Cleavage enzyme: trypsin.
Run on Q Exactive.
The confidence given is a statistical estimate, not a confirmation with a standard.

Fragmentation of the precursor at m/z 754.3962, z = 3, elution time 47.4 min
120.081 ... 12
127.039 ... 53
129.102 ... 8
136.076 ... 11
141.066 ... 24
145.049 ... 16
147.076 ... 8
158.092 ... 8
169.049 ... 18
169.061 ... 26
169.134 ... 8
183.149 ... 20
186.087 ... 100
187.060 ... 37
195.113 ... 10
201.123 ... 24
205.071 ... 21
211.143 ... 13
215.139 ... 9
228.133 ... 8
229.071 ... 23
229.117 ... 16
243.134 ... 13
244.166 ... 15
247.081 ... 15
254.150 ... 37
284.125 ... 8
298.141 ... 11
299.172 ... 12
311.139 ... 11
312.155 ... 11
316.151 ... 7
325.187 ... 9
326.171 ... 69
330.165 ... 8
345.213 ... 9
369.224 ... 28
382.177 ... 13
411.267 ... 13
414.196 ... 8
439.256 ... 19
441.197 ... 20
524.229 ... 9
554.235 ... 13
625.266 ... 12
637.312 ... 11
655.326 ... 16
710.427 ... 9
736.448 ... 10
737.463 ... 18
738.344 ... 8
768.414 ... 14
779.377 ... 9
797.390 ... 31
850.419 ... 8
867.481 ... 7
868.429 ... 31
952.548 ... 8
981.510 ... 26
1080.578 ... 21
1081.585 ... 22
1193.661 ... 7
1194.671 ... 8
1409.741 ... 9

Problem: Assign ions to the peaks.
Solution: 244.166: y2, 345.213: y3, 797.390: y8, 868.429: y9, 981.510: y10, 1080.578: y11, 1193.661: y12, 1409.741: y14, 186.087: b2, 299.172: b3, 414.196: b4, 129.102: y1-H2O, 779.377: y8-H2O, 850.419: y9-H2O, 169.061: b2-NH3, 158.092: a2, 298.141: internal DIS-H2O, 312.155: internal ISE-H2O, 316.151: internal DIS, 326.171: internal LDP, 330.165: internal ISE, 439.256: internal LDPL, 441.197: internal DPLD, 655.326: internal PLDISE, 1081.585: y11 M+1, 1194.671: y12 M+1

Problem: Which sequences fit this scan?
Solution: ANLDPLDISEIVLAGGNSHTPK
Est. probability: 0.99
Competing matches: nothing close

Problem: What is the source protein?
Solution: Chaperone protein dnaK (AA0117_g1875, A0A177E1Z8, Alternaria alternata), residues 334 to 355.